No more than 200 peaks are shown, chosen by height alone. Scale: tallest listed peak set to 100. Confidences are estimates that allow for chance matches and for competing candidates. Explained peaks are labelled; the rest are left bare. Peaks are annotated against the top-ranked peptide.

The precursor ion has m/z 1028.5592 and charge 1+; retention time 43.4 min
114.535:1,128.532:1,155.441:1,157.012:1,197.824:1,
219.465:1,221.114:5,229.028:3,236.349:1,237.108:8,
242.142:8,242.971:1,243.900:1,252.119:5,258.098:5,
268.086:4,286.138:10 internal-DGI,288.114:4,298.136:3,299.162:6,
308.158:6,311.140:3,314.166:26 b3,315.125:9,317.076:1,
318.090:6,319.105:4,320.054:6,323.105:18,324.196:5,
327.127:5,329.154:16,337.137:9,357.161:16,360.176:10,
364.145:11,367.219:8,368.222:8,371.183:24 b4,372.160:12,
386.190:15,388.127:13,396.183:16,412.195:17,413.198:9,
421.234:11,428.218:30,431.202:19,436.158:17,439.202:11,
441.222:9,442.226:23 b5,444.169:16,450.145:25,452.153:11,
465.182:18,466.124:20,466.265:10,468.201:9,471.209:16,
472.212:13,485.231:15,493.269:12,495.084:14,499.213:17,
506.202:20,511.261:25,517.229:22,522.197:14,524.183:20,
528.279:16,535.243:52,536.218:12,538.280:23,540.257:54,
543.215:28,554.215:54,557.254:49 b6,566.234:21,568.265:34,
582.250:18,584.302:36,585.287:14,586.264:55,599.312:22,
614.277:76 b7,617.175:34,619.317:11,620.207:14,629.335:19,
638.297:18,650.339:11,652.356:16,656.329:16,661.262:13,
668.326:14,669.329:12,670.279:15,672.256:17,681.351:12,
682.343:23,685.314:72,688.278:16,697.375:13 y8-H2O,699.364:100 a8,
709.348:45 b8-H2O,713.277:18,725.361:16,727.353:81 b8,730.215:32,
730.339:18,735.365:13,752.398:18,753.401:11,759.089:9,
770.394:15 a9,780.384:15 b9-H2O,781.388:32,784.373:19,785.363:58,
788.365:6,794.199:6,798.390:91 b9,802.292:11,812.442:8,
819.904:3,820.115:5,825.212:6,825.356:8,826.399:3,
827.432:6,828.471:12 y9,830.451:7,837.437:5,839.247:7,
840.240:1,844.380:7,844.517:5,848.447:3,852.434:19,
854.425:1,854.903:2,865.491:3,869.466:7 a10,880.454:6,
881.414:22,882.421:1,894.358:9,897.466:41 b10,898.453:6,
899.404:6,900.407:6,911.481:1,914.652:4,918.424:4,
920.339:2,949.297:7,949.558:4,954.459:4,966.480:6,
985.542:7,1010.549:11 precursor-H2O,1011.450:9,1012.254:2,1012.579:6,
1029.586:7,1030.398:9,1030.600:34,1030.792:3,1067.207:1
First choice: AEIGADGIAVI, 98%
Chemical formula: C45H77N11O16 | Calculated monoisotopic mass: 1027.5550 Da | Cleavages seen: 9 of 10 | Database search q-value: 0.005 | Protein match: N-acetylneuraminate lyase (NPL, Q9BXD5) | Position in protein: 101-111 | Taxon: Homo sapiens | Observed mass: 1027.552 Da

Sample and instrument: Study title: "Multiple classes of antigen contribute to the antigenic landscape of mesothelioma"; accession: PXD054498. Sample source (organism): Homo sapiens. Recorded for this sample: material: pleural effusion cells; clinical group: epithelioid malignant pleural mesothelioma; extract: HLA class I peptides (W6/32 immunoprecipitation). The spectra come from peptides that were not subjected to protease digestion. Note that the instrument was Bruker Daltonics timsTOF series.